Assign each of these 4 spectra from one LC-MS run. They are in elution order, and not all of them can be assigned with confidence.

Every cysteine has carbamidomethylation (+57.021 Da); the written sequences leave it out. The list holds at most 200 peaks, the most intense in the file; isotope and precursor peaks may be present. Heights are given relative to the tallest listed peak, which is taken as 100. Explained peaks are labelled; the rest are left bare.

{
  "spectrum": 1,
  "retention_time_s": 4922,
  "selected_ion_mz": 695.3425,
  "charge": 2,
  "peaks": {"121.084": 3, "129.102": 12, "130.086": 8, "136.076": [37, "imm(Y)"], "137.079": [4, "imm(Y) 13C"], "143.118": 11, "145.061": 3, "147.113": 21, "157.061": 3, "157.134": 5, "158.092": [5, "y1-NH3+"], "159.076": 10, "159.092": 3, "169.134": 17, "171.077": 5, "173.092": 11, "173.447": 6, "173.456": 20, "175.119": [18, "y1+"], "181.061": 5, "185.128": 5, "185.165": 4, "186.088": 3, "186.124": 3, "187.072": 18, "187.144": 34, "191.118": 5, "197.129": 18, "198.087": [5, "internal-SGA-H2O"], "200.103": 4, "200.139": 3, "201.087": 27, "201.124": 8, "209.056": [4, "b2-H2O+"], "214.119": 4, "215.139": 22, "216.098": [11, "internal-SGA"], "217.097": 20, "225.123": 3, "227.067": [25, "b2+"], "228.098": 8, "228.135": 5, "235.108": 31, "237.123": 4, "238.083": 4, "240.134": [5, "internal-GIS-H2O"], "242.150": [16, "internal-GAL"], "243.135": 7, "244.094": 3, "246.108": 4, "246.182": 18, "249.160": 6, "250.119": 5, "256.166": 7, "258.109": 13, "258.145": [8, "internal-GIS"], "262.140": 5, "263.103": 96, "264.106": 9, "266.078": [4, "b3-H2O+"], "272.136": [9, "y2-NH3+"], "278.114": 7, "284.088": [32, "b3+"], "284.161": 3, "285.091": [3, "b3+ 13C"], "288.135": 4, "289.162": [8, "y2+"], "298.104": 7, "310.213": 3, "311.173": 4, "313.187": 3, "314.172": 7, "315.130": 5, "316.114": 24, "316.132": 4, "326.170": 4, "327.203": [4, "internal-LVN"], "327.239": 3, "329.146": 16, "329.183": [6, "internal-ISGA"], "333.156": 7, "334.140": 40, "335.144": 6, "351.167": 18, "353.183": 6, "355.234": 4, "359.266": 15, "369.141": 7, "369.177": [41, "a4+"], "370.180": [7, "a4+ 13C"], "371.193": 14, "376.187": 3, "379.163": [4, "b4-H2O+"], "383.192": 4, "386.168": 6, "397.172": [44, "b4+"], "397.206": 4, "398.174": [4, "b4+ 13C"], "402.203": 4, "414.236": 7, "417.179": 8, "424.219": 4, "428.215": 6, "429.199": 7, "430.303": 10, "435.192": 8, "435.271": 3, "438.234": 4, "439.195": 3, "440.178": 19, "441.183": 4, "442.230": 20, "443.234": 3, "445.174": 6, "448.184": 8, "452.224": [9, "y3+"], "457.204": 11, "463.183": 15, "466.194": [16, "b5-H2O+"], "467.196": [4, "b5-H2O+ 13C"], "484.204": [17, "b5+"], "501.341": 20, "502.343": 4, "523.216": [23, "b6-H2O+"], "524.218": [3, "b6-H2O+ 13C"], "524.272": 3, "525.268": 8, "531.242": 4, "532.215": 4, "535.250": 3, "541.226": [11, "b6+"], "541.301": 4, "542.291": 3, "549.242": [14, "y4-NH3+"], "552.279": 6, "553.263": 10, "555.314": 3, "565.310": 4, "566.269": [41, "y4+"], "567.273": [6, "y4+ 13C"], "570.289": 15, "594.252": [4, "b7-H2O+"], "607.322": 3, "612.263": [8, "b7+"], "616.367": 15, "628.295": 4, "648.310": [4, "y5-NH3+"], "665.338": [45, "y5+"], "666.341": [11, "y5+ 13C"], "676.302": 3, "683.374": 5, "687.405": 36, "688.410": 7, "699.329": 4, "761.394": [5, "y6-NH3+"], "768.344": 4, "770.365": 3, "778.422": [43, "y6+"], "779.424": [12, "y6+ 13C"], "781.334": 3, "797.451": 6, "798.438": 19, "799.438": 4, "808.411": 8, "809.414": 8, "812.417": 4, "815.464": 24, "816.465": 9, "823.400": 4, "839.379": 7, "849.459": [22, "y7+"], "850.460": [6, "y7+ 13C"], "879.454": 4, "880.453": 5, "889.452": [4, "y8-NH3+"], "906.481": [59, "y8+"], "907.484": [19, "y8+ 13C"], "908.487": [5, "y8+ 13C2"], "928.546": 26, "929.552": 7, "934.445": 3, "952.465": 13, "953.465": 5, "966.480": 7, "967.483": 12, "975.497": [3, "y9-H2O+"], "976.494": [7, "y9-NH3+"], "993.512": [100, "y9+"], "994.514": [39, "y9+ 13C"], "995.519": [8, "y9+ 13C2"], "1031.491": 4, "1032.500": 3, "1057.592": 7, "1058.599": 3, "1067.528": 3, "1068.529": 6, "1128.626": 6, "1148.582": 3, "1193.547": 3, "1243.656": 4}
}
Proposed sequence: EN[Ammonia-loss]GISGALVNYNR, probability 70%

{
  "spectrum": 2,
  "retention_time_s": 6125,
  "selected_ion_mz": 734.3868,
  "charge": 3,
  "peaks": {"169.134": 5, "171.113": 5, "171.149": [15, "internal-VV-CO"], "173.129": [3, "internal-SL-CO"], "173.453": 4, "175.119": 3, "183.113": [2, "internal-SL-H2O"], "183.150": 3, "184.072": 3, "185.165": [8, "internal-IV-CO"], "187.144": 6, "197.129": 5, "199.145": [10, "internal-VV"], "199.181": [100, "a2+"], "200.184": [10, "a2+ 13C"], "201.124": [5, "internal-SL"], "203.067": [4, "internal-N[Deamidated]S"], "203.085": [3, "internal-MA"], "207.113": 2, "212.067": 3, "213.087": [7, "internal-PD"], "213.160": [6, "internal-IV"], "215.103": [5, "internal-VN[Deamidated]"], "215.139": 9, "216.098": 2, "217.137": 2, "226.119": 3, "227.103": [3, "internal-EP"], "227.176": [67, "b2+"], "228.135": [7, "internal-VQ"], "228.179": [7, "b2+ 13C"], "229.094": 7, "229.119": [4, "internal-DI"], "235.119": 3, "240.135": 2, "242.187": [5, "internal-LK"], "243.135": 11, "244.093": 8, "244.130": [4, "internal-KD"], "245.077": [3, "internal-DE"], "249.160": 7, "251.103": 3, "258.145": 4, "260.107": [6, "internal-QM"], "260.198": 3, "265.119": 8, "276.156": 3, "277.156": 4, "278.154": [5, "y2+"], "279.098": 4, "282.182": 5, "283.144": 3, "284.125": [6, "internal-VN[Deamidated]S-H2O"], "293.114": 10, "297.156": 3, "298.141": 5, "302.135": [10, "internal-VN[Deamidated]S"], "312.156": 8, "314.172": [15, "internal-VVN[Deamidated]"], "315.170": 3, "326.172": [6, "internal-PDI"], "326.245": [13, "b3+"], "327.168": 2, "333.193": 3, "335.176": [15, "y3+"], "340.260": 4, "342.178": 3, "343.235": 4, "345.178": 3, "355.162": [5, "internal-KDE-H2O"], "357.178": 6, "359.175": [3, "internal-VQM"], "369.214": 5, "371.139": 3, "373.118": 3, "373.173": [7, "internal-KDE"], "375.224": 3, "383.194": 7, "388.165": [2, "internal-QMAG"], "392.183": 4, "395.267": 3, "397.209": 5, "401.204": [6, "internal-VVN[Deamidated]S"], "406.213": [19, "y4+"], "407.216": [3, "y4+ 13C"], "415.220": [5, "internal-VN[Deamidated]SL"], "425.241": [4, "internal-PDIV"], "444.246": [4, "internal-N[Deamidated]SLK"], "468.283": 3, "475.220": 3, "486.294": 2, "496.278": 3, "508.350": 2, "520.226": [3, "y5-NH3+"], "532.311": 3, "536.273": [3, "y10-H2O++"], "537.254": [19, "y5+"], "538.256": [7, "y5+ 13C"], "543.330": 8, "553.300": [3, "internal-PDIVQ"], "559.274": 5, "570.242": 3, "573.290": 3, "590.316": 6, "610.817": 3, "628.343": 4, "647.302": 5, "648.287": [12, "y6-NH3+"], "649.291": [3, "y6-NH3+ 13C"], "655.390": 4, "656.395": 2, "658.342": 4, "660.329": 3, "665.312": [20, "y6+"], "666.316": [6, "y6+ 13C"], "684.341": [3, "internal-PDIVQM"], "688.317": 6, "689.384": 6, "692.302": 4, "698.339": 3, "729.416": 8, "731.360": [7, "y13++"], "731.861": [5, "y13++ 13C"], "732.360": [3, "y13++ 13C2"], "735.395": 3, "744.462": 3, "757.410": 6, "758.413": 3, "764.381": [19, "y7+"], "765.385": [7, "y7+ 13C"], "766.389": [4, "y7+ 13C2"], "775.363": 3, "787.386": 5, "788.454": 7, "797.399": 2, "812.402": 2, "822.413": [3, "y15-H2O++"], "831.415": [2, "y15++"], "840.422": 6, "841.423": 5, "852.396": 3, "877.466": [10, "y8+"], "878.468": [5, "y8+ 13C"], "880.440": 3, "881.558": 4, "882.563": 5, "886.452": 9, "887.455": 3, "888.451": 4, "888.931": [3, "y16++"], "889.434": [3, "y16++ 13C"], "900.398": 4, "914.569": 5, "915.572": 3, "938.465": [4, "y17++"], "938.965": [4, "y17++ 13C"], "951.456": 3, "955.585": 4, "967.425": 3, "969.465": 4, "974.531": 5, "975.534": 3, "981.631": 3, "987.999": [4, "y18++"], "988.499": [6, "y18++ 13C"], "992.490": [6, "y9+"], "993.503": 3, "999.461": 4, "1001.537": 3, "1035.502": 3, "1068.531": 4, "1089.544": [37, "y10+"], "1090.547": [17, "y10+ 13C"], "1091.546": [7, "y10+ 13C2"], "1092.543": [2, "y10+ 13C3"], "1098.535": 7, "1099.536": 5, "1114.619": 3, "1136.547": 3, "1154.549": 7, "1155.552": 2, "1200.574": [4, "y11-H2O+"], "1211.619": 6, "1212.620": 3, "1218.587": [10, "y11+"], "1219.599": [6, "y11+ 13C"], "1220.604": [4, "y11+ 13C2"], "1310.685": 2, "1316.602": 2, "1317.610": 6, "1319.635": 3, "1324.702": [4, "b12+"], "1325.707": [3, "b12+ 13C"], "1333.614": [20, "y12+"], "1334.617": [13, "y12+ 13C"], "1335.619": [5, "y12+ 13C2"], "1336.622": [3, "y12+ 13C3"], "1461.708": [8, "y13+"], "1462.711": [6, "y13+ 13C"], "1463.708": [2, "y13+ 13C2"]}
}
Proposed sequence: LIVVN[Deamidated]SLKDEPDIVQMAGMK, probability 90%
Share of listed intensity explained: 60%
Bond coverage: 16 of 19
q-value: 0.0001
From protein: MORN repeat protein (HMPREF0397_1393, D5RDV8)

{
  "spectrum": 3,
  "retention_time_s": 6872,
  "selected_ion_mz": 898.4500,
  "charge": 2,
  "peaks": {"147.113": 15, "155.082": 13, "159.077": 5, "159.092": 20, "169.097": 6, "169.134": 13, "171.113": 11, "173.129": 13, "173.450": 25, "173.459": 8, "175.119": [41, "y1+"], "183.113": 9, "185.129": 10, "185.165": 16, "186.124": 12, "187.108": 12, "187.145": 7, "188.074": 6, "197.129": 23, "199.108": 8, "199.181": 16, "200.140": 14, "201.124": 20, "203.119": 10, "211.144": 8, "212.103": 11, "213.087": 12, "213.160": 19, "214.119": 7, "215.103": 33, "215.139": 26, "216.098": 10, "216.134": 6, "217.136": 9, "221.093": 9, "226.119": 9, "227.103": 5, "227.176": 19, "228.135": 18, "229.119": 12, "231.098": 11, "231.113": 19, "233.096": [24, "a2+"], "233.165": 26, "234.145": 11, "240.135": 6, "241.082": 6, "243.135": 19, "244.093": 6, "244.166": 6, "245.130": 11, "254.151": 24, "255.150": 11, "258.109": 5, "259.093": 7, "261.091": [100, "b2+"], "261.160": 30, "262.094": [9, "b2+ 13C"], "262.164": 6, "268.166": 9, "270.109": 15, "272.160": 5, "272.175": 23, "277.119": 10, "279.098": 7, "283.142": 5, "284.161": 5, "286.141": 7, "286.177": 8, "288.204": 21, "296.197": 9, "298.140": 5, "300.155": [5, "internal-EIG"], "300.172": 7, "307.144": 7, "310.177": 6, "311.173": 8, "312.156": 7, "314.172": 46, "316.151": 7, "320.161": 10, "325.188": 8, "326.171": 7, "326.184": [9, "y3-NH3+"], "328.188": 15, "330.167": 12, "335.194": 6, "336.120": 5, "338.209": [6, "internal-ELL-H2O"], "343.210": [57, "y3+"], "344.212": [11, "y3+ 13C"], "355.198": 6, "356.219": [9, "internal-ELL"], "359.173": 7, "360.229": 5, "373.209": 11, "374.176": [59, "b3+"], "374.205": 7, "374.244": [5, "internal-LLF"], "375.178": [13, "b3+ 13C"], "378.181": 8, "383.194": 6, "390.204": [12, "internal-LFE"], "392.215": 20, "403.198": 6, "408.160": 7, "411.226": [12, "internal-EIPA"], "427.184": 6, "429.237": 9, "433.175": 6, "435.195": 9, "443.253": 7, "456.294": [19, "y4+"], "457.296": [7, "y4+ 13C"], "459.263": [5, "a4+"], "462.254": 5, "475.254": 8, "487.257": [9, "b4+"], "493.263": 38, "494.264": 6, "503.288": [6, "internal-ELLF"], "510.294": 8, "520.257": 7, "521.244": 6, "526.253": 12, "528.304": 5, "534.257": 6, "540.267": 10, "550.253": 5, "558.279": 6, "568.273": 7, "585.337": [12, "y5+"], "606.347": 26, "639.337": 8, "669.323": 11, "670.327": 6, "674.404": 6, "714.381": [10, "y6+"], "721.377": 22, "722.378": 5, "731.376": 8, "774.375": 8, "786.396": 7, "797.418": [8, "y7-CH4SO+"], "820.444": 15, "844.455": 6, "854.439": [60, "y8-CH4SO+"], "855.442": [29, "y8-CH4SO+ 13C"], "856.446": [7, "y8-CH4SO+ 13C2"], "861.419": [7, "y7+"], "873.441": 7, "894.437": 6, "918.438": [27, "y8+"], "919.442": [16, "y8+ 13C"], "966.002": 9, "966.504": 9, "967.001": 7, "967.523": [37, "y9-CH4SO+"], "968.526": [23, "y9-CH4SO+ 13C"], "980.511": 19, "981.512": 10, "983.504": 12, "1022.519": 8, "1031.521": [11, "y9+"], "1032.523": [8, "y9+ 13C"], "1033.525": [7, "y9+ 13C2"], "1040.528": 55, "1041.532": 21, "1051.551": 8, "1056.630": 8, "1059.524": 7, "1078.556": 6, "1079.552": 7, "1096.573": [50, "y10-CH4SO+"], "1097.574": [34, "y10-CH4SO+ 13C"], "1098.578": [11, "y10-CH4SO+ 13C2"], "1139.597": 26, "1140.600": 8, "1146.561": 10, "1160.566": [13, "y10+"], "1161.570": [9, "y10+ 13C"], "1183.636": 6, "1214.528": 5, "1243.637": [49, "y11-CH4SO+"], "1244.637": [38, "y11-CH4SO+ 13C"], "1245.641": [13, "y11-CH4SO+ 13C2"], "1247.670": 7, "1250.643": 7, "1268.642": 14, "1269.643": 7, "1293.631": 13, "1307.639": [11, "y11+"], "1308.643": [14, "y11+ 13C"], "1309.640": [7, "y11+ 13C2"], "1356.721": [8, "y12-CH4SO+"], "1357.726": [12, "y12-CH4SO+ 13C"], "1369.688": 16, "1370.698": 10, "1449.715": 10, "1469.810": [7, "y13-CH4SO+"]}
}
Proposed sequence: MELLFEIGM[Oxidation]EEIPAR picked at isotope +2, probability 99%
Share of listed intensity explained: 36%
Bond coverage: 12 of 14
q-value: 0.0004
From protein: Glycine--tRNA ligase beta subunit (glyS, Q8RH44)

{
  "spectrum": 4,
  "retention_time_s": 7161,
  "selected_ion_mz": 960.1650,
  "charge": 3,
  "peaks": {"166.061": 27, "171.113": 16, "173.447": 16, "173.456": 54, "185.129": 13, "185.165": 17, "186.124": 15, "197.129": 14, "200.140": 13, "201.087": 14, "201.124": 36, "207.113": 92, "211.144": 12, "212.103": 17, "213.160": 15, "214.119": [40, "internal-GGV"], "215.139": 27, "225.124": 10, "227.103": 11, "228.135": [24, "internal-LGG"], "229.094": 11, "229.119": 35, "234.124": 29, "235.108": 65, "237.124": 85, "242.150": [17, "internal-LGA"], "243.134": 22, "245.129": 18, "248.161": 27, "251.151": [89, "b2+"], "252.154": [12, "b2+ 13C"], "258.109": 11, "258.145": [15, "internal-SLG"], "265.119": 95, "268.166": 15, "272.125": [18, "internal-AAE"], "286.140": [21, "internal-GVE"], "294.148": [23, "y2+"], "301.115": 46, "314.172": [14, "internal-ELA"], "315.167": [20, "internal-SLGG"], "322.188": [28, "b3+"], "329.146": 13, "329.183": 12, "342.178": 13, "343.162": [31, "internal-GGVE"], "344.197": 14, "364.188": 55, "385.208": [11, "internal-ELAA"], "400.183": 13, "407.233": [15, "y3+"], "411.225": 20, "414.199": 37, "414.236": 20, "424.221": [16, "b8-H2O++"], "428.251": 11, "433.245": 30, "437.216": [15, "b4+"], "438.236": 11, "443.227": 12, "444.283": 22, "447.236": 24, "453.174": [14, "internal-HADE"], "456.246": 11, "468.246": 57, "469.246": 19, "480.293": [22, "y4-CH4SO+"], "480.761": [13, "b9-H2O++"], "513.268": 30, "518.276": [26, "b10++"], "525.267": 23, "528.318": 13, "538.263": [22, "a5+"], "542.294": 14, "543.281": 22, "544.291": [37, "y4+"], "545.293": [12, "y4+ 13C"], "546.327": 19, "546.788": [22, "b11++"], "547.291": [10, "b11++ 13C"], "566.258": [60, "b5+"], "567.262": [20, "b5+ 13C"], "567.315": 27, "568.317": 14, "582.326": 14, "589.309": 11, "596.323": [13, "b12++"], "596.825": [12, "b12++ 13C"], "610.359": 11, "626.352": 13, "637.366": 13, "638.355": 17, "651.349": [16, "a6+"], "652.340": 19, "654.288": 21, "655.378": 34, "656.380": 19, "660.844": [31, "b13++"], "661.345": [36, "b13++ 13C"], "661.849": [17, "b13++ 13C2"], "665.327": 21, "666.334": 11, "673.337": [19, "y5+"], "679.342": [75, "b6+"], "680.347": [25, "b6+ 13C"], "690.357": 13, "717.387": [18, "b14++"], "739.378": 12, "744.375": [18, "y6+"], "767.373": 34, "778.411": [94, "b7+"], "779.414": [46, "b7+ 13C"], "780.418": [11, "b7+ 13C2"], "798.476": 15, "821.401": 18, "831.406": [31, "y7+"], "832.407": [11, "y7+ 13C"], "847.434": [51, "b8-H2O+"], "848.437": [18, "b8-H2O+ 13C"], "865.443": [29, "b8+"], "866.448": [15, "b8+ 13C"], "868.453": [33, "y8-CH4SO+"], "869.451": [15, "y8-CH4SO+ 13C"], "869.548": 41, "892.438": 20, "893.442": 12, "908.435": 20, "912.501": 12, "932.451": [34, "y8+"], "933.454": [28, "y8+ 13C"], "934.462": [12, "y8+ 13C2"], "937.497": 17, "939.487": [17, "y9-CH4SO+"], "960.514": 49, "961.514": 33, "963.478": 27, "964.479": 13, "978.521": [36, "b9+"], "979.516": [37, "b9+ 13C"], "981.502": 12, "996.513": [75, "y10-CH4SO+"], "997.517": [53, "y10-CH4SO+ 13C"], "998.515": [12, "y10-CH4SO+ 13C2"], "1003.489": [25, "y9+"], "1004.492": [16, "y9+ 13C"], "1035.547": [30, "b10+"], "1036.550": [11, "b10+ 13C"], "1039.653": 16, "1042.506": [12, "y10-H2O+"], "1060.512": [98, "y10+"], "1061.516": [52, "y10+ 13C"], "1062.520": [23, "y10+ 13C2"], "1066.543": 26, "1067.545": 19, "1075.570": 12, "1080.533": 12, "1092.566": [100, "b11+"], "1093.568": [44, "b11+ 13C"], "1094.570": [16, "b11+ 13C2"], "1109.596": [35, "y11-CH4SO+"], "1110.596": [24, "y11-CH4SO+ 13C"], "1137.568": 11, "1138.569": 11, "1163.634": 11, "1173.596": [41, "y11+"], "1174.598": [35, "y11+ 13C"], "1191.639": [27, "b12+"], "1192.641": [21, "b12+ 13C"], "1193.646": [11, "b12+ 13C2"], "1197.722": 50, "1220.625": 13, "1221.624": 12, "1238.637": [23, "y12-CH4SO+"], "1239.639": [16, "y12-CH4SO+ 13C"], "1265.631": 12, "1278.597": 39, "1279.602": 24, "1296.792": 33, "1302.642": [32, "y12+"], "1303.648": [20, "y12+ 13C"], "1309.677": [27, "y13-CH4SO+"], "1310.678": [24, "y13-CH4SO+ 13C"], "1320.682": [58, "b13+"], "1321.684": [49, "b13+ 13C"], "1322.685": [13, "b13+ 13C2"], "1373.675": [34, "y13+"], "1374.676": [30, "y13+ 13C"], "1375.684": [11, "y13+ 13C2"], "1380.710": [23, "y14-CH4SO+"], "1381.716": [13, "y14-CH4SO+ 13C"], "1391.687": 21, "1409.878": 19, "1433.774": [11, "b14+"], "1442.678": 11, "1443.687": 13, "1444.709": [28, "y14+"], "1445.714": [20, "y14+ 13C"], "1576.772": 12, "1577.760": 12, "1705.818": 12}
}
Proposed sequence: IHADEIVSLGGVELAAELGATSAEHLM[Oxidation]K picked at isotope +1, probability 50%; IHADEIVSLGGVELAAEIGATSAEHLM[Oxidation]K picked at isotope +1, probability 50%
Leucine and isoleucine cannot be told apart here.

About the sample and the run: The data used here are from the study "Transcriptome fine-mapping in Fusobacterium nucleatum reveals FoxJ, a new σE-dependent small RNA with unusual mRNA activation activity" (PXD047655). This one is from Fusobacterium nucleatum subsp. nucleatum ATCC 23726. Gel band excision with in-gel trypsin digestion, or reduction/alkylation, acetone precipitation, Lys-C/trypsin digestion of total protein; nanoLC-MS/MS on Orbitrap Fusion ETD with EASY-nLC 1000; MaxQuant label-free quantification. Sample details: strain: ATCC 23726; material: cells; genome: NZ_CP028109.1. Protease: trypsin. Fragmentation by HCD; spectra measured on Orbitrap Fusion.